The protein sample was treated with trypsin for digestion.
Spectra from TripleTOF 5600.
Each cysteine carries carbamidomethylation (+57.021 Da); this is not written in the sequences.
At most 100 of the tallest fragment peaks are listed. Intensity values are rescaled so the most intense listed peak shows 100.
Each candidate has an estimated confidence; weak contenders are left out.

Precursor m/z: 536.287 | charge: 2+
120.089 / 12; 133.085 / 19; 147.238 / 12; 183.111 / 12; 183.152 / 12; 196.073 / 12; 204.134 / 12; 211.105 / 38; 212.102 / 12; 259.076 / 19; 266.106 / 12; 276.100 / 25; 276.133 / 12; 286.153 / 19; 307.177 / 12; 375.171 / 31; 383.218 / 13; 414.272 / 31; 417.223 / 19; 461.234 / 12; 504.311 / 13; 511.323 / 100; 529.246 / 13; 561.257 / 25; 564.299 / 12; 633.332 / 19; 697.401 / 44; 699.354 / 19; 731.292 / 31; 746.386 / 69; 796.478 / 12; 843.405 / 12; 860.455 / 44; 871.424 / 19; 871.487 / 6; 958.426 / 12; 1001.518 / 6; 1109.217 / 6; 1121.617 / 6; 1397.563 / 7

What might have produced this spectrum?
M[Oxidation]QVWPPIGK
How sure: 99%
Other candidates: none close

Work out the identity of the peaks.
204.134 = y2, 212.102 = b2-CH4SO, 259.076 = b2-NH3, 276.100 = b2, 375.171 = b3, 414.272 = y4, 511.323 = y5, 561.257 = b4, 697.401 = y6, 796.478 = y7